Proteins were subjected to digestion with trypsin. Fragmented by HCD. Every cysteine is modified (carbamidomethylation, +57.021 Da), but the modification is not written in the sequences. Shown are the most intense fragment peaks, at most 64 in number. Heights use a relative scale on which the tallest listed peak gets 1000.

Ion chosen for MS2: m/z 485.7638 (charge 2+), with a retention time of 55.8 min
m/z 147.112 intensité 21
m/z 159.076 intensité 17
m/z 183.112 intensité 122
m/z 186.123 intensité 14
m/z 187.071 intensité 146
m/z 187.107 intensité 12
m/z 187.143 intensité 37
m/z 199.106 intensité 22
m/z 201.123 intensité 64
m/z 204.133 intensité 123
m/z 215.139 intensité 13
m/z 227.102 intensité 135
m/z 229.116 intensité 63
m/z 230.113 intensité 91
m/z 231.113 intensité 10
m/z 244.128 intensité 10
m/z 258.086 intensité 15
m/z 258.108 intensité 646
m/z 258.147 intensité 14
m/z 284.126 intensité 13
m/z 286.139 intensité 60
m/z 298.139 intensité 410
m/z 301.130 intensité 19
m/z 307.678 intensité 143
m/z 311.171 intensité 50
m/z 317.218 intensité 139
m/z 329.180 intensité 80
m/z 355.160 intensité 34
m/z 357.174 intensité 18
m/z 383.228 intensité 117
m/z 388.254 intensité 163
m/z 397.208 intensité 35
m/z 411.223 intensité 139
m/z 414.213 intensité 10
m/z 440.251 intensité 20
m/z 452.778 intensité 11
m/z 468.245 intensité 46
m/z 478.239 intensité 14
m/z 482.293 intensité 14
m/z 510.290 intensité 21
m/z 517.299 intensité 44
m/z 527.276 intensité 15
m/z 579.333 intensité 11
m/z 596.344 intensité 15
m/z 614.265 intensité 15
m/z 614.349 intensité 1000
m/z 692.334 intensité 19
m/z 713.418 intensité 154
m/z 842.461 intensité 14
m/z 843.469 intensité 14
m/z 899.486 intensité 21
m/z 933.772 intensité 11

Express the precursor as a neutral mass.
First m/z − 1.00728, then × 2: 969.513 Da.

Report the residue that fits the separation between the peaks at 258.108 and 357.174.
The residue mass of valine (V) is 99.068, which matches the gap of 99.066.

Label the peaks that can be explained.
147.112 y1+, 204.133 y2+, 317.218 y3+, 388.254 y4+, 517.299 y5+, 614.349 y6+, 307.678 y6++, 713.418 y7+, 842.461 y8+, 899.486 y9+, 258.108 b3+, 357.174 b4+, 186.123 y2-H2O+, 187.107 y2-NH3+, 596.344 y6-H2O+, 230.113 a3+, 329.180 a4+, 159.076 int(GE-CO), 187.071 int(GE), 199.106 int(PE-CO), 201.123 int(EV-CO), 227.102 int(PE), 229.116 int(EV), 286.139 int(GEV), 298.139 int(PEA), 397.208 int(VPEA), 411.223 int(PEAI), 468.245 int(PEAIG), 843.469 y8+ isotope

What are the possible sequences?
AGEVPEAIGK - 99%

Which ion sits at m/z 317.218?
That peak, m/z 317.218, is y3+: the last 3 residues (IGK), charge 1+.

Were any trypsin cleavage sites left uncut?
There are none.

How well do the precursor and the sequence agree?
The error is -0.1 ppm, given a calculated m/z of 485.7638.

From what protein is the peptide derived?
Small ribosomal subunit protein uS5 (rpsE, Q6MJ29, Bdellovibrio bacteriovorus), residues 53 to 62.